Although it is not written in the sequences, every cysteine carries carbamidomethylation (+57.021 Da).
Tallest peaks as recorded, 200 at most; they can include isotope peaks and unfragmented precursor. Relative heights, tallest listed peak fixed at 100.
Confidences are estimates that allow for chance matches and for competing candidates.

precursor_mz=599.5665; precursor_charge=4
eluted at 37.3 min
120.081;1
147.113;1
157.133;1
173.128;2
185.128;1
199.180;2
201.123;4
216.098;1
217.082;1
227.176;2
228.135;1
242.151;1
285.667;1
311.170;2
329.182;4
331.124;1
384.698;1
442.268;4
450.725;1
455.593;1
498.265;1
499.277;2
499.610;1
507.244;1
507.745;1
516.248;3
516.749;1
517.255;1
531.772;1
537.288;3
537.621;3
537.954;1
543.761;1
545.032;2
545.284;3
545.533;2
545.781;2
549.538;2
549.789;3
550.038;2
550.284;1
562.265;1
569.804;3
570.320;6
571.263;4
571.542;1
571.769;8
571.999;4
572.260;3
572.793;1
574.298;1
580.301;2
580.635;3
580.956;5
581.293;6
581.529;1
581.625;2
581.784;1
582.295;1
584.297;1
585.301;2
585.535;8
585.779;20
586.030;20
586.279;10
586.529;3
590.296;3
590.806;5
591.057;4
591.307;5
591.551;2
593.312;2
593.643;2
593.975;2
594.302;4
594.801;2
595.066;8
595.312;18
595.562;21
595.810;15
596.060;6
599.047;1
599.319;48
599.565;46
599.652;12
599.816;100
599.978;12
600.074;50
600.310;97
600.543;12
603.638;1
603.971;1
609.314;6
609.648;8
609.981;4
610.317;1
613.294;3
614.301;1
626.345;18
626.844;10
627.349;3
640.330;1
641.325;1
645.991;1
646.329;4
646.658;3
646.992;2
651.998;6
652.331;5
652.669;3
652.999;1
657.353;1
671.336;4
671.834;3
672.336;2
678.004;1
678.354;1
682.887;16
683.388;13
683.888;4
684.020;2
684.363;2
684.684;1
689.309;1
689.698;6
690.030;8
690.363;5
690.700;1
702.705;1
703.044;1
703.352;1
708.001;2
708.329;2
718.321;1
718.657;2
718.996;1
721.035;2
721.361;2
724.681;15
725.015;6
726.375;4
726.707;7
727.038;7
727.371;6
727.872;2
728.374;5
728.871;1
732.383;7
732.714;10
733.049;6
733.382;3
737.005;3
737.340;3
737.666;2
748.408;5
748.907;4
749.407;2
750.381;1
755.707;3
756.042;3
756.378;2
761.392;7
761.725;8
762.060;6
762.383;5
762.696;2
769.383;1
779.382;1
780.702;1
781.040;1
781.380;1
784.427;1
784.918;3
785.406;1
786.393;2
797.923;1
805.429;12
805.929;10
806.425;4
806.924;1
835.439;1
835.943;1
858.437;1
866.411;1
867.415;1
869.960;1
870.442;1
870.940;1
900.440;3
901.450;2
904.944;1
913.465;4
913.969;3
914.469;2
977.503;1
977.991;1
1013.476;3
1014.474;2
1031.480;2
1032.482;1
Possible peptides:
1. LSQLQSENMLLRQQLDDVHK - almost certain
Modifications: none; Monoisotopic mass: 2394.2325 Da; Intensity explained: 50%; Neutral mass: 2394.237 Da; Order taken from the database: R12-Q14, D17-H19
Explained peaks:
y1+ 147.113
a2+ 173.128
internal LL-CO 199.180
b2+ 201.123
internal SQ 216.098
internal SE 217.082
internal LL 227.176
internal QL 242.151
b3-H2O+ 311.170
b3+ 329.182
internal SEN 331.124
b4+ 442.268
y11+++ 455.593
y4+ 498.265
y12+++ 499.277
y12+++ 13C 499.610
y13+++ 537.288
y13+++ 13C 537.621
y13+++ 13C2 537.954
y18++++ 549.538
y18++++ 13C 549.789
y18++++ 13C2 550.038
y18++++ 13C3 550.284
y9++ 569.804
b5+ 570.320
y14+++ 580.301
y14+++ 13C 580.635
p-H2O++++ 595.066
p-NH3++++ 595.312
p-NH3++++ 13C 595.562
p-NH3++++ 13C2 595.810
p-NH3++++ 13C3 596.060
p++++ 599.565
p++++ 13C 599.816
y15+++ 609.314
y15+++ 13C 609.648
y15+++ 13C2 609.981
y15+++ 13C3 610.317
y5+ 613.294
y5+ 13C 614.301
y10++ 626.345
y10++ 13C 626.844
y10++ 13C2 627.349
b6-NH3+ 640.330
y16+++ 651.998
y16+++ 13C 652.331
y16+++ 13C2 652.669
y16+++ 13C3 652.999
b6+ 657.353
y11++ 682.887
y11++ 13C 683.388
y11++ 13C2 683.888
y17+++ 689.698
y17+++ 13C 690.030
y17+++ 13C2 690.363
y17+++ 13C3 690.700
y6+ 726.375
y18+++ 732.383
y18+++ 13C 732.714
y18+++ 13C2 733.049
y18+++ 13C3 733.382
y12++ 748.408
y12++ 13C 748.907
y12++ 13C2 749.407
b19+++ 750.381
y19+++ 761.392
y19+++ 13C 761.725
y19+++ 13C2 762.060
b7-NH3+ 769.383
b7+ 786.393
y13++ 805.429
y13++ 13C 805.929
y13++ 13C2 806.425
y13++ 13C3 806.924
b14++ 835.439
b14++ 13C 835.943
y14++ 869.960
b8+ 900.440
b8+ 13C 901.450
y15-NH3++ 904.944
y15++ 913.465
y15++ 13C 913.969
y15++ 13C2 914.469
y16++ 977.503
b9-H2O+ 1013.476
b9-H2O+ 13C 1014.474
b9+ 1031.480
b9+ 13C 1032.482

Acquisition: Recorded for this sample: run type: standard. Spectra were acquired by HCD fragmentation. Material: synthetic peptides.